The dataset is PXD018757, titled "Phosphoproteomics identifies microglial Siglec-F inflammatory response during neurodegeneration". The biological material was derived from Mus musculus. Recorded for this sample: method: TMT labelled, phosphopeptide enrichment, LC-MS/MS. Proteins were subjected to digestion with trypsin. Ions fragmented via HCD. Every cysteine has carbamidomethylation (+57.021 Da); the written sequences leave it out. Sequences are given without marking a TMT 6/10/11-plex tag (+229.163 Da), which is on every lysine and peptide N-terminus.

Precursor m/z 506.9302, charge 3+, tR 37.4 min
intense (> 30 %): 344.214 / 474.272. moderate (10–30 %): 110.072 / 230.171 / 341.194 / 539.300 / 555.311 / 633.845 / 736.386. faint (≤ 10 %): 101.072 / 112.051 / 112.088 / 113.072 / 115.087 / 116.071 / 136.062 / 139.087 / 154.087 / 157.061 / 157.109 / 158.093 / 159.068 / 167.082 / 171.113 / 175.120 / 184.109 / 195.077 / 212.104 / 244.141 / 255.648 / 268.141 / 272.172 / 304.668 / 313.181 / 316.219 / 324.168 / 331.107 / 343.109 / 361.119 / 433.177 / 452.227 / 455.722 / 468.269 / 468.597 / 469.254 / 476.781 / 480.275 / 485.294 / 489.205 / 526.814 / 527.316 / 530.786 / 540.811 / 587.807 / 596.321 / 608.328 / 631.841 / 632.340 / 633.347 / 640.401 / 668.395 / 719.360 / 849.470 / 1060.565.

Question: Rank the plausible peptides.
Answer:
* NPNIQRQPS(ph)R [99%]

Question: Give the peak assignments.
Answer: y1 at 175.120, b1 at 344.214, b3 at 555.311, b4 at 668.395, b6++ at 476.781, b7++ at 540.811, y1-H2O at 157.109, y1-NH3 at 158.093, y2-H3PO4 at 244.141, y3-H3PO4 at 341.194, y4-H3PO4 at 469.254, y5-H3PO4++ at 313.181, y9-H3PO4++ at 539.300, b6-NH3++ at 468.269, a1 at 316.219, a3 at 527.316, a4 at 640.401, precursor-H3PO4+++ at 474.272, int PN-CO at 184.109, int PN at 212.104, imm(Q) at 101.072, imm(R-NH3) at 112.088, intact tag at 230.171